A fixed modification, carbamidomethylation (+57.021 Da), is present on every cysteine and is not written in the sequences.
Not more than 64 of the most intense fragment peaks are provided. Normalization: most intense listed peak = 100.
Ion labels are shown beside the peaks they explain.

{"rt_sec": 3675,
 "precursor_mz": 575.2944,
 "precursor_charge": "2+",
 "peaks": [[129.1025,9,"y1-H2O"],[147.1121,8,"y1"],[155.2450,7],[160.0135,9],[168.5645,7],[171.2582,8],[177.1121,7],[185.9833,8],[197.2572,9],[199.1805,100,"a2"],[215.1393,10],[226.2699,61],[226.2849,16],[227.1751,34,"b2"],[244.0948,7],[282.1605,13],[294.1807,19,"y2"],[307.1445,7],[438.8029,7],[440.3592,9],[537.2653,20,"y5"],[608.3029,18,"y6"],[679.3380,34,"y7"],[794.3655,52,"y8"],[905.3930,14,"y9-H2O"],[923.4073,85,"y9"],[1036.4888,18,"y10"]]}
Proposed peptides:
  LLEDAAGGEFK (99%)
Precursor mass error: +2.5 ppm
Explained intensity: 69%
Backbone bonds with an ion: 8 of 10
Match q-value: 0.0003
Source protein: Uncharacterized protein (CHLRE_07g338050v5, A8JCE9)
Observed mass: 1148.574 Da
Stretches of unproven order: G7-E9

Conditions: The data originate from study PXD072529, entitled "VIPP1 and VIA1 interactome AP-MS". Species in the dataset: Synechocystis sp. PCC 6803 and Chlamydomonas reinhardtii. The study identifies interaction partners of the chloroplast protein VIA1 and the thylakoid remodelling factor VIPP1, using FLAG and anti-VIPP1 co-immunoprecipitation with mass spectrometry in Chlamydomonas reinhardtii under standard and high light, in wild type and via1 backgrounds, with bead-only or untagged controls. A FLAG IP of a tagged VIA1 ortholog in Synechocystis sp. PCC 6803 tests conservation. Sample conditions: extract: co-immunoprecipitation eluate, in-gel trypsin digest. The protease used was trypsin. Peptide fragmentation: HCD.